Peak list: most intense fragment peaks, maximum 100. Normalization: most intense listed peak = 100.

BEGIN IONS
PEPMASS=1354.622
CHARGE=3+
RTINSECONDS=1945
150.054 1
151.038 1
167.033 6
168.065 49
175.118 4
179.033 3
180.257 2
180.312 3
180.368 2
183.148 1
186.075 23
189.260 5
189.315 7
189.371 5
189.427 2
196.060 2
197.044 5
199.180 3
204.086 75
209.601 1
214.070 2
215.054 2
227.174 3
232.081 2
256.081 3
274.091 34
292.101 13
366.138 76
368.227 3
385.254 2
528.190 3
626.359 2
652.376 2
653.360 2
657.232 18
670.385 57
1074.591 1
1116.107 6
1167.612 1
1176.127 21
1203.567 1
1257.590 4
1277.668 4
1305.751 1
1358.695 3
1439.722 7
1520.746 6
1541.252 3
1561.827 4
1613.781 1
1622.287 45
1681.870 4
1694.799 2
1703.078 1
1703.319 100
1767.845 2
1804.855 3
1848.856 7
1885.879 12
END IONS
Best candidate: IIVPLNNREN(HexNAc4Hex5NeuAc1)ISDPTSPLR - 90%
Elemental formula: C166H277N33O83 | Calculated mass: 4060.8469 Da | Intensity explained: 61% | Cleavages seen: 4 of 18 | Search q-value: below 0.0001 | Order not fixed by the main ion series: V3-D13, P14-S16, P17-L18
Labelled peaks:
HexNAc-2H2O 168.07
y1 175.12
HexNAc-H2O 186.08
a2 199.18
HexNAc 204.09
b2 227.17
NeuAc-H2O 274.09
NeuAc 292.10
HexHexNAc 366.14
y3-NH3 368.23
y3 385.25
Hex2HexNAc 528.19
y6-H2O 652.38
y6-NH3 653.36
HexHexNAcNeuAc 657.23
y6 670.39
Y0^2 1074.59
Y1^2 1176.13
Y2^2 1277.67
Y3^2 1358.70
Y4^2 1439.72
Y5^2 1520.75

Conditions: Protein digestion was performed with trypsin. Fragmentation method: HCD.